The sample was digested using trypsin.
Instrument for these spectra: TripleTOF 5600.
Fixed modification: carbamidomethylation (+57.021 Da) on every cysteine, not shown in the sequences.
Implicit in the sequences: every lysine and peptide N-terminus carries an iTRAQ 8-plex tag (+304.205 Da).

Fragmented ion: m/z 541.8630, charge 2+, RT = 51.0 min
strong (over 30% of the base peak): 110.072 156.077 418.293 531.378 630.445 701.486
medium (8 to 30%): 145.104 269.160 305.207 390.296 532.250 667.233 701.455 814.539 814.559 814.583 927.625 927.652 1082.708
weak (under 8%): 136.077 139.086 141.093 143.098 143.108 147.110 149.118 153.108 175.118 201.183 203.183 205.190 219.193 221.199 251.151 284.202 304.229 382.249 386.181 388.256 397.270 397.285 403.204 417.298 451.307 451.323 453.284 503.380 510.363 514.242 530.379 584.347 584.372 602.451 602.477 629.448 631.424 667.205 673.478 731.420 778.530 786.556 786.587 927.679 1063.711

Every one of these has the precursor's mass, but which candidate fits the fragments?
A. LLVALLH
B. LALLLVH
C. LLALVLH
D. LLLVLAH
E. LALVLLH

(A)
Matches among the b and y ions: 10 for A, 3 for B, 6 for C, 4 for D and 7 for E.

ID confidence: 95%
Explained peaks: [(110.072, "Imm-H"), (156.077, "y1"), (251.151, "y2-H2O"), (269.160, "y2"), (382.249, "y3"), (390.296, "a1"), (418.293, "b1"), (453.284, "y4"), (503.380, "a2"), (531.378, "b2"), (602.451, "a3"), (630.445, "b3"), (701.486, "b4"), (814.559, "b5"), (927.652, "b6")]